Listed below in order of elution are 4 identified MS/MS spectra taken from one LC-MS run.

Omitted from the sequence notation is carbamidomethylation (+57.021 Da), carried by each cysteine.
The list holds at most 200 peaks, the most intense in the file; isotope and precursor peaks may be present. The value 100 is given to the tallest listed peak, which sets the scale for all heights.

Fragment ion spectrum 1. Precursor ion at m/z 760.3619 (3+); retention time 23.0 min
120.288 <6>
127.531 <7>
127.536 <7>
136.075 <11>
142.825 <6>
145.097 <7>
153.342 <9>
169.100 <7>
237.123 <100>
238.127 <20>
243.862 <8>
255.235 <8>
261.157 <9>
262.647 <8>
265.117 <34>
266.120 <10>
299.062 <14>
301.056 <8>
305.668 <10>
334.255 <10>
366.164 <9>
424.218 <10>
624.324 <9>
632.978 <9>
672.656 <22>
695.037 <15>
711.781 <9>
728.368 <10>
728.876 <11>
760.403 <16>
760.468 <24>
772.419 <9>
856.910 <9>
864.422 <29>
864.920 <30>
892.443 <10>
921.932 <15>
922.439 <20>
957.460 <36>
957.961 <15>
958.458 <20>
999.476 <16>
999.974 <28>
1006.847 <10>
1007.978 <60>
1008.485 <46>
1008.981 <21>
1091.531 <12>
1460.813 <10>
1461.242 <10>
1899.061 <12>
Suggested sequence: TYTADNGTAHRPAGPHAHYNK
Probability correct: 0.90
Matched peaks:
m/z 261.157: y2
m/z 424.218: y3
m/z 1091.531: y10
m/z 624.324: y11++
m/z 728.368: y13++
m/z 864.422: y16++
m/z 921.932: y17++
m/z 957.460: y18++
m/z 1007.978: y19++
m/z 265.117: b2
m/z 366.164: b3
m/z 237.123: a2
m/z 136.075: immonium Y
m/z 238.127: a2 isotope
m/z 266.120: b2 isotope
m/z 728.876: y13++ isotope
m/z 864.920: y16++ isotope
m/z 922.439: y17++ isotope
m/z 957.961: y18++ isotope
m/z 958.458: y18++ 2nd isotope
m/z 1008.485: y19++ isotope
m/z 1008.981: y19++ 2nd isotope

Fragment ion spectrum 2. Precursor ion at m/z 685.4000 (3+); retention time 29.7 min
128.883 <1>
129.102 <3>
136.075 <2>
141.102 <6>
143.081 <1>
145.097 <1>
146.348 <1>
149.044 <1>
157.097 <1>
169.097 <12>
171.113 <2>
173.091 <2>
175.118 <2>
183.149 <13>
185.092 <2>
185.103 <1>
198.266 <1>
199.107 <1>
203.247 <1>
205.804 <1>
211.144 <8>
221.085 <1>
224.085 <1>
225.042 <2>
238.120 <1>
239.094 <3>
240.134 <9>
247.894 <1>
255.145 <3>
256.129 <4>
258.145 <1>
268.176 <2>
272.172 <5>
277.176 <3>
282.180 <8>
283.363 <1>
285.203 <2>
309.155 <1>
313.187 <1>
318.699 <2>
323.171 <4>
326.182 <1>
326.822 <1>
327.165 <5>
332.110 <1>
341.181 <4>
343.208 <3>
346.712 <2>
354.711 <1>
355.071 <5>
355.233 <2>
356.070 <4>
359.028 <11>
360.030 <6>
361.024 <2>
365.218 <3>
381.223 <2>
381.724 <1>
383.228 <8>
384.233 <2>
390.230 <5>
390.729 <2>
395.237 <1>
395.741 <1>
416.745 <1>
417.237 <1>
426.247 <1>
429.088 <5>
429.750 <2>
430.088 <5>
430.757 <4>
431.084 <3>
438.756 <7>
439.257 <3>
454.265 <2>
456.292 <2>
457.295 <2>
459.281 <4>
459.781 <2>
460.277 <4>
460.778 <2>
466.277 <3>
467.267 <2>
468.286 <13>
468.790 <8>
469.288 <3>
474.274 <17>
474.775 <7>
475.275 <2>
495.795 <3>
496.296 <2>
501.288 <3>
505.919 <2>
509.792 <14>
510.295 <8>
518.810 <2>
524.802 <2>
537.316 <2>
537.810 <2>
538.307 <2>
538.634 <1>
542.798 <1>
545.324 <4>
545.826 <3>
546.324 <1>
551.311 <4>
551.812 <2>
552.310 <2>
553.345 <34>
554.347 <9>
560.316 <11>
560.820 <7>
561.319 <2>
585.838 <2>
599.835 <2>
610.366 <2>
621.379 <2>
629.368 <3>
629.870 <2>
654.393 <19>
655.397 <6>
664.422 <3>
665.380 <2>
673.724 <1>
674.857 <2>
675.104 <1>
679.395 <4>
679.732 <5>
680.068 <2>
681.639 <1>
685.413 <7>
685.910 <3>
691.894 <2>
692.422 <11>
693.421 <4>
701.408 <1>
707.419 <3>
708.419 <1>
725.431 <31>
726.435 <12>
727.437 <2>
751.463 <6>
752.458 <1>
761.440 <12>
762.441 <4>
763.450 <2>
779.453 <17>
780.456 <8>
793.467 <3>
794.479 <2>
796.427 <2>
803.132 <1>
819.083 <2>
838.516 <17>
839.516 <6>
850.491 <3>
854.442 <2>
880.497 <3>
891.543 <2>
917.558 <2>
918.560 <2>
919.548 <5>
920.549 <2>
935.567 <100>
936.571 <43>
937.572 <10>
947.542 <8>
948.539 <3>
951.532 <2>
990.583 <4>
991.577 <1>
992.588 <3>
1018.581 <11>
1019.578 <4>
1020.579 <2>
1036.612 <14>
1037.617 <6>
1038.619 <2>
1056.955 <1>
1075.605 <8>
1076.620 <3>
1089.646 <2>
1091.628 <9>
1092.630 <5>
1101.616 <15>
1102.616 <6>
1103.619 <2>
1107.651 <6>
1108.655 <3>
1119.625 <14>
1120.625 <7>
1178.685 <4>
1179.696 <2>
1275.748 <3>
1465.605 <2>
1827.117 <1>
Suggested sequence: KRPAPAASPAATPLATPLAPR
Probability correct: 0.99
Matched peaks:
m/z 175.118: y1
m/z 272.172: y2
m/z 343.208: y3
m/z 456.292: y4
m/z 553.345: y5
m/z 277.176: y5++
m/z 654.393: y6
m/z 725.431: y7
m/z 838.516: y8
m/z 935.567: y9
m/z 468.286: y9++
m/z 1036.612: y10
m/z 518.810: y10++
m/z 1107.651: y11
m/z 1178.685: y12
m/z 1275.748: y13
m/z 285.203: b2
m/z 621.379: b6
m/z 692.422: b7
m/z 346.712: b7++
m/z 779.453: b8
m/z 390.230: b8++
m/z 438.756: b9++
m/z 947.542: b10
m/z 474.274: b10++
m/z 1018.581: b11
m/z 509.792: b11++
m/z 1119.625: b12
m/z 560.316: b12++
m/z 665.380: b14++
m/z 255.145: y2-NH3
m/z 326.182: y3-NH3
m/z 318.699: y6-H2O++
m/z 707.419: y7-H2O
m/z 917.558: y9-H2O
m/z 459.281: y9-H2O++
m/z 1089.646: y11-H2O
m/z 545.324: y11-H2O++
m/z 629.368: y13-H2O++
m/z 268.176: b2-NH3
m/z 761.440: b8-H2O
m/z 381.223: b8-H2O++
m/z 429.750: b9-H2O++
m/z 1101.616: b12-H2O
m/z 551.311: b12-H2O++
m/z 599.835: b13-H2O++
m/z 691.894: b15-H2O++
m/z 664.422: a7
m/z 919.548: a10
m/z 990.583: a11
m/z 1091.628: a12
m/z 679.395: precursor-H2O+++
m/z 141.102: PA-CO internal
m/z 143.081: AA internal
m/z 145.097: AT-CO internal
m/z 157.097: SP-CO internal
m/z 169.097: PA internal
m/z 171.113: TP-CO internal
m/z 173.091: AT internal
m/z 183.149: PL-CO internal
m/z 185.092: SP internal
m/z 199.107: TP internal
m/z 211.144: PL internal
m/z 238.120: ASP-H2O internal
m/z 240.134: APA internal
m/z 256.129: ASP internal
m/z 282.180: PLA internal
m/z 327.165: PAAS internal
m/z 341.181: PAAT internal
m/z 383.228: ATPL internal
m/z 381.724: b8-H2O++ isotope
m/z 384.233: ATPL internal isotope
m/z 390.729: b8++ isotope
m/z 439.257: b9++ isotope
m/z 459.781: y9-H2O++ isotope
m/z 468.790: y9++ isotope
m/z 469.288: y9++ 2nd isotope
m/z 474.775: b10++ isotope
m/z 475.275: b10++ 2nd isotope
m/z 510.295: b11++ isotope
m/z 545.826: y11-H2O++ isotope
m/z 546.324: y11-H2O++ 2nd isotope
m/z 551.812: b12-H2O++ isotope
m/z 552.310: b12-H2O++ 2nd isotope
m/z 554.347: y5 isotope
m/z 560.820: b12++ isotope
m/z 561.319: b12++ 2nd isotope
m/z 629.870: y13-H2O++ isotope
m/z 655.397: y6 isotope
m/z 679.732: precursor-H2O+++ isotope
m/z 680.068: precursor-H2O+++ 2nd isotope
m/z 693.421: b7 isotope
m/z 708.419: y7-H2O isotope
m/z 726.435: y7 isotope
m/z 727.437: y7 2nd isotope
m/z 762.441: b8-H2O isotope
m/z 763.450: b8-H2O 2nd isotope
m/z 780.456: b8 isotope
m/z 839.516: y8 isotope
m/z 918.560: y9-H2O isotope
m/z 920.549: a10 isotope
m/z 936.571: y9 isotope
m/z 937.572: y9 2nd isotope
m/z 948.539: b10 isotope
m/z 991.577: a11 isotope
m/z 1019.578: b11 isotope
m/z 1020.579: b11 2nd isotope
m/z 1037.617: y10 isotope
m/z 1038.619: y10 2nd isotope
m/z 1092.630: a12 isotope
m/z 1102.616: b12-H2O isotope
m/z 1103.619: b12-H2O 2nd isotope
m/z 1108.655: y11 isotope
m/z 1120.625: b12 isotope
m/z 1179.696: y12 isotope

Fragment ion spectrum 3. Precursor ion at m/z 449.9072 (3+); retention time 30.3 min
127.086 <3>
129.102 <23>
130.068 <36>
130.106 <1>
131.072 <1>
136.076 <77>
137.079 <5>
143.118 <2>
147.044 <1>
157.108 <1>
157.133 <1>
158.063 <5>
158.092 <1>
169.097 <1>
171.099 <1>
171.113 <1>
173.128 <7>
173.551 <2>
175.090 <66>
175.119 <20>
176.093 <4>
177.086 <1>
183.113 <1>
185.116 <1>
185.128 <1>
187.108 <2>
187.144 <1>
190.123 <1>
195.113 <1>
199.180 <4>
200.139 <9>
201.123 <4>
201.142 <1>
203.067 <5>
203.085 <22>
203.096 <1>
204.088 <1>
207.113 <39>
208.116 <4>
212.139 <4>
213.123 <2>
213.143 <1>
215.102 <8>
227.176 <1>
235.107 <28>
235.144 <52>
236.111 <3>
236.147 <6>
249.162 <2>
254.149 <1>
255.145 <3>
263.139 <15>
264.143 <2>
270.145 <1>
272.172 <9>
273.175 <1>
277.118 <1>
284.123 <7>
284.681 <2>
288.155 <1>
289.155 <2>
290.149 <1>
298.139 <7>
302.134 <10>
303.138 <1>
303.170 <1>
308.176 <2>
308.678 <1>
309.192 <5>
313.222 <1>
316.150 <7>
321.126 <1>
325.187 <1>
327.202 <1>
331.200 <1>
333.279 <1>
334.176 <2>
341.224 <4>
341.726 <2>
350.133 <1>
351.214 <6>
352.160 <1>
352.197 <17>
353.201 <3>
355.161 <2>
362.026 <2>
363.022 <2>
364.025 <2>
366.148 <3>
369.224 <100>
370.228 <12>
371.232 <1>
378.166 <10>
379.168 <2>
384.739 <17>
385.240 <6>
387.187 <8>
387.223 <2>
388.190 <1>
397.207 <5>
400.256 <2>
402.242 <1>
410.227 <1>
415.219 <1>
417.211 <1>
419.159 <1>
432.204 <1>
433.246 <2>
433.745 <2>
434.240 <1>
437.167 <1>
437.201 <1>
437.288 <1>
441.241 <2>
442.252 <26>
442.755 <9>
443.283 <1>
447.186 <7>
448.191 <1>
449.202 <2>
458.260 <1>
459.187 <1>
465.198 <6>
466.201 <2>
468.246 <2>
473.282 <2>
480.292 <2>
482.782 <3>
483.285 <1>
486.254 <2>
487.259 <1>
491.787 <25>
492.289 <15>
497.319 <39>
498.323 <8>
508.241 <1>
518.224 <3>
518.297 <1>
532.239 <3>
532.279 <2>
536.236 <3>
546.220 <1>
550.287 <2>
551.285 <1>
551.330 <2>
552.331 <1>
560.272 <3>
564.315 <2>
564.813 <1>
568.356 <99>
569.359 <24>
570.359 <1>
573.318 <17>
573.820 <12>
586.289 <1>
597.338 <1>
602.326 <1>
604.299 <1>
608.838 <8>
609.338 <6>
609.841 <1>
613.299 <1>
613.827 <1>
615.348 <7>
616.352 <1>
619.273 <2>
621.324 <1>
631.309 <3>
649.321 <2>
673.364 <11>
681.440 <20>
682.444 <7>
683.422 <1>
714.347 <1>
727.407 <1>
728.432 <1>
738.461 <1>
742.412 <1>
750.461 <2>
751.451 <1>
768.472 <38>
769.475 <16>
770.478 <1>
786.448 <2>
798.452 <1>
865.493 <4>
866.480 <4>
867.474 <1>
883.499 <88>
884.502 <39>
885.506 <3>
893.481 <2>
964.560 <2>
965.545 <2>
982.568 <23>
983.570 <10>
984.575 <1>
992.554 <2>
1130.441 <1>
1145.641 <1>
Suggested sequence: MAYVDSIAKPPR
Probability correct: 0.99
Matched peaks:
m/z 175.119: y1
m/z 272.172: y2
m/z 369.224: y3
m/z 185.116: y3++
m/z 497.319: y4
m/z 249.162: y4++
m/z 568.356: y5
m/z 284.681: y5++
m/z 681.440: y6
m/z 341.224: y6++
m/z 768.472: y7
m/z 384.739: y7++
m/z 883.499: y8
m/z 442.252: y8++
m/z 982.568: y9
m/z 491.787: y9++
m/z 1145.641: y10
m/z 573.318: y10++
m/z 608.838: y11++
m/z 203.085: b2
m/z 366.148: b3
m/z 157.108: y1-H2O
m/z 158.092: y1-NH3
m/z 255.145: y2-NH3
m/z 351.214: y3-H2O
m/z 352.197: y3-NH3
m/z 480.292: y4-NH3
m/z 551.330: y5-NH3
m/z 750.461: y7-H2O
m/z 751.451: y7-NH3
m/z 865.493: y8-H2O
m/z 866.480: y8-NH3
m/z 433.246: y8-H2O++
m/z 433.745: y8-NH3++
m/z 964.560: y9-H2O
m/z 965.545: y9-NH3
m/z 482.782: y9-H2O++
m/z 564.315: y10-H2O++
m/z 175.090: a2
m/z 157.133: IA-CO internal
m/z 173.128: SI-CO internal
m/z 183.113: SI-H2O internal
m/z 185.128: IA internal
m/z 187.108: VD-CO internal
m/z 195.113: PP internal
m/z 200.139: AK internal
m/z 201.123: SI internal
m/z 203.067: DS internal
m/z 207.113: AY-CO internal
m/z 215.102: VD internal
m/z 235.107: AY internal
m/z 235.144: YV-CO internal
m/z 263.139: YV internal
m/z 284.123: VDS-H2O internal
m/z 298.139: DSI-H2O internal
m/z 302.134: VDS internal
m/z 313.222: IAK internal
m/z 316.150: DSI internal
m/z 334.176: AYV internal
m/z 378.166: YVD internal
m/z 387.187: DSIA internal
m/z 400.256: SIAK internal
m/z 415.219: VDSI internal
m/z 449.202: AYVD internal
m/z 465.198: YVDS internal
m/z 136.076: immonium Y
m/z 137.079: immonium Y isotope
m/z 176.093: a2 isotope
m/z 201.142: AK internal isotope
m/z 204.088: b2 isotope
m/z 208.116: AY-CO internal isotope
m/z 236.111: AY internal isotope
m/z 236.147: YV-CO internal isotope
m/z 264.143: YV internal isotope
m/z 273.175: y2 isotope
m/z 303.138: VDS internal isotope
m/z 341.726: y6++ isotope
m/z 353.201: y3-NH3 isotope
m/z 370.228: y3 isotope
m/z 371.232: y3 2nd isotope
m/z 379.168: YVD internal isotope
m/z 385.240: y7++ isotope
m/z 388.190: DSIA internal isotope
m/z 442.755: y8++ isotope
m/z 466.201: YVDS internal isotope
m/z 483.285: y9-H2O++ isotope
m/z 492.289: y9++ isotope
m/z 498.323: y4 isotope
m/z 552.331: y5-NH3 isotope
m/z 564.813: y10-H2O++ isotope
m/z 569.359: y5 isotope
m/z 570.359: y5 2nd isotope
m/z 573.820: y10++ isotope
m/z 609.338: y11++ isotope
m/z 609.841: y11++ 2nd isotope
m/z 682.444: y6 isotope
m/z 769.475: y7 isotope
m/z 770.478: y7 2nd isotope
m/z 884.502: y8 isotope
m/z 885.506: y8 2nd isotope
m/z 983.570: y9 isotope
m/z 984.575: y9 2nd isotope

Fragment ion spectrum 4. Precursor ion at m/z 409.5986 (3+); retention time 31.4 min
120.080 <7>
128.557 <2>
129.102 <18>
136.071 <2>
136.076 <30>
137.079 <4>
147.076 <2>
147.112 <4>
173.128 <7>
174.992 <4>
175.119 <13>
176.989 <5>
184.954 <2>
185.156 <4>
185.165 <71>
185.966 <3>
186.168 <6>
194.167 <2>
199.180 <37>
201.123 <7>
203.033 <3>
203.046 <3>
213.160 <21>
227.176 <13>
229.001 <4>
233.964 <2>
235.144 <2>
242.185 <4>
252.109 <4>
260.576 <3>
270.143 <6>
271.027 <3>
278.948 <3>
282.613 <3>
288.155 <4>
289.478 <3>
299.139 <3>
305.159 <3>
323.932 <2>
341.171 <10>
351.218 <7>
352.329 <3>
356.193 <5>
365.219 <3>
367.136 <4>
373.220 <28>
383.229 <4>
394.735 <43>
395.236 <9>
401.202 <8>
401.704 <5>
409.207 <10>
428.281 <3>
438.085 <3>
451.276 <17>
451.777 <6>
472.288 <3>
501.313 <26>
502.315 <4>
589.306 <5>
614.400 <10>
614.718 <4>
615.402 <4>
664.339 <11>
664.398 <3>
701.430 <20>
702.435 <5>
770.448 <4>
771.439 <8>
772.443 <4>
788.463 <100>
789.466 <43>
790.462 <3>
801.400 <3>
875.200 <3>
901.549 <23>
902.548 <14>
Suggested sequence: IVIISSIKPTR
Probability correct: 0.99
Matched peaks:
m/z 175.119: y1
m/z 373.220: y3
m/z 501.313: y4
m/z 614.400: y5
m/z 701.430: y6
m/z 351.218: y6++
m/z 788.463: y7
m/z 394.735: y7++
m/z 901.549: y8
m/z 451.276: y8++
m/z 213.160: b2
m/z 356.193: y3-NH3
m/z 770.448: y7-H2O
m/z 771.439: y7-NH3
m/z 185.165: a2
m/z 173.128: IS-CO internal
m/z 199.180: II-CO internal
m/z 201.123: IS internal
m/z 227.176: II internal
m/z 242.185: IK internal
m/z 270.143: ISS-H2O internal
m/z 288.155: ISS internal
m/z 186.168: a2 isotope
m/z 395.236: y7++ isotope
m/z 451.777: y8++ isotope
m/z 502.315: y4 isotope
m/z 615.402: y5 isotope
m/z 702.435: y6 isotope
m/z 772.443: y7-NH3 isotope
m/z 789.466: y7 isotope
m/z 790.462: y7 2nd isotope
m/z 902.548: y8 isotope

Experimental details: The enzyme used for digestion was trypsin. The spectra were recorded on Orbitrap Fusion.